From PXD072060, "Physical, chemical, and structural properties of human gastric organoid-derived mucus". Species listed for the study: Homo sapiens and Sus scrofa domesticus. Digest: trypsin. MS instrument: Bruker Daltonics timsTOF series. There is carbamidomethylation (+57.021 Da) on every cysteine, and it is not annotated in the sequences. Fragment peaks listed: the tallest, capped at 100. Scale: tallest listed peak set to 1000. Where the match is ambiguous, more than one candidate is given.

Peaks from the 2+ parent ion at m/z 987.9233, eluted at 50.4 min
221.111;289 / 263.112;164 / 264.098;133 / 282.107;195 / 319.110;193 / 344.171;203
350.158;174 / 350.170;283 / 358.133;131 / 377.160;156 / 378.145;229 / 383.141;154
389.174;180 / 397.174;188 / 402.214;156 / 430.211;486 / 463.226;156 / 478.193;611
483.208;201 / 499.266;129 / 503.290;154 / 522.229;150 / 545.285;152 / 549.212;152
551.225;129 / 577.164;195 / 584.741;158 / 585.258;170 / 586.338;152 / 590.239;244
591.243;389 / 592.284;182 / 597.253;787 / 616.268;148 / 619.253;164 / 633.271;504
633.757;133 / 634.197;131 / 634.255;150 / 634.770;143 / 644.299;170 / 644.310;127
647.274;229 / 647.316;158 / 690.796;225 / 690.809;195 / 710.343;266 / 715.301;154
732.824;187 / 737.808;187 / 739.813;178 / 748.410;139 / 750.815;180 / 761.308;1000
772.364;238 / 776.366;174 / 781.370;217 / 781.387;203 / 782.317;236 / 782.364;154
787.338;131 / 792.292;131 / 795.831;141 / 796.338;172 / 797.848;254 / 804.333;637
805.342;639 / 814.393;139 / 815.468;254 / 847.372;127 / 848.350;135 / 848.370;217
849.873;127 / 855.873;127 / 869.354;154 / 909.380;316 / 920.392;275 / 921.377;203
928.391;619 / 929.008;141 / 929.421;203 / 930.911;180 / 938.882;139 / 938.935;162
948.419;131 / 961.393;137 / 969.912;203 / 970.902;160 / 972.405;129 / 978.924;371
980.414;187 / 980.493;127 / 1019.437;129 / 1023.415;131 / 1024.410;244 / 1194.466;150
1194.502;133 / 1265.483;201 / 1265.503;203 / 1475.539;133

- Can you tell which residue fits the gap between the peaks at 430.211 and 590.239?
  Here the gap is 160.028, a match for cysteine (C) with carbamidomethylation with its residue mass of 160.031.

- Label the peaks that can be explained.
  221.111 -> y2 | 350.170 -> y3-H2O | 358.133 -> DGNA internal | 402.214 -> a4 | 430.211 -> b4 | 478.193 -> NDFT internal | 483.208 -> y4 | 590.239 -> b5 | 597.253 -> y5 | 647.274 -> b6 | 710.343 -> y6 | 761.308 -> b7 | 781.370 -> y7 | 978.924 -> p-H2O 2+ | 1023.415 -> b9 | 1194.466 -> b11 | 1265.503 -> b12

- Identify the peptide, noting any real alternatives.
  VCGLCGNFDGNALNDFTT
Estimated confidence: near certain, 99%

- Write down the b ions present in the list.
  b4, b5, b6, b7, b9, b11 and b12.

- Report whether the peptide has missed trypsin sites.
  Missed sites: 0.